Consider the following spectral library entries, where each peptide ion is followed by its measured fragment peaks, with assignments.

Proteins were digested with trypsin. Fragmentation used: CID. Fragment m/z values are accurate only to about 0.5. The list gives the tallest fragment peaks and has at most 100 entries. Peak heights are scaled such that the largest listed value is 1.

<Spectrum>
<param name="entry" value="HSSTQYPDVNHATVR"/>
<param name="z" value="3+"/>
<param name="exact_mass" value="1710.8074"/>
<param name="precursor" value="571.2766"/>
<mass>225.01 262.12 292.23 349.66 373.77 375.04 377.03 390.82 398.84 432.20 446.13 471.85 479.49 481.10 482.91 484.05 485.23 489.39 490.13 496.66 498.28 501.49 504.68 505.55 506.94 508.84 517.15 518.04 521.86 522.89 526.63 531.43 535.01 535.91 539.36 540.11 541.20 543.22 544.65 548.44 549.10 549.94 551.03 551.83 553.05 554.04 555.21 556.16 557.07 557.89 559.40 560.15 561.32 562.27 563.27 564.17 565.39 566.26 583.04 585.05 606.17 625.03 633.80 634.69 642.07 667.57 677.19 686.21 688.94 689.84 690.85 697.14 698.09 701.27 704.03 705.22 715.15 724.49 730.87 735.36 744.22 745.19 761.30 769.03 779.04 787.92 788.54 792.94 841.08 862.95 877.42 916.08 916.98 930.10 991.42 995.15 997.00 1008.35 1009.27 1014.08</mass>
<intensity>0.11 0.10 0.10 0.05 0.05 0.08 0.08 0.08 0.24 0.35 0.13 0.10 0.06 0.04 0.06 0.07 0.08 0.11 0.05 0.13 0.14 0.08 0.27 0.14 0.09 0.11 0.08 0.06 0.13 0.12 0.07 0.04 0.16 0.06 0.27 0.07 0.08 0.09 0.14 0.05 0.20 0.08 0.08 0.08 0.61 0.44 0.14 0.09 0.07 0.06 0.55 0.36 0.10 0.63 0.28 0.06 1.00 0.09 0.05 0.05 0.07 0.06 0.12 0.12 0.04 0.05 0.06 0.06 0.30 0.07 0.06 0.09 0.06 0.08 0.14 0.09 0.04 0.07 0.05 0.04 0.25 0.15 0.07 0.05 0.06 0.19 0.07 0.12 0.04 0.06 0.05 0.09 0.05 0.05 0.04 0.04 0.06 0.10 0.09 0.04</intensity>
<ann>"b2" "" "y5 2+" "" "" "" "" "" "y7 2+" "" "y4" "" "" "" "" "" "" "" "" "" "" "" "y9 2+" "" "" "" "" "" "" "" "" "" "" "" "" "" "b5" "" "" "" "" "" "" "" "" "" "" "" "" "" "" "" "" "" "" "" "" "" "" "" "" "" "b11 2+" "" "" "" "" "" "" "" "" "" "" "y12 2+" "" "" "" "" "" "" "y13 2+" "" "" "" "" "y14 2+" "" "" "" "" "" "" "" "" "" "" "" "y9" "" ""</ann>
</Spectrum>
Confidence: high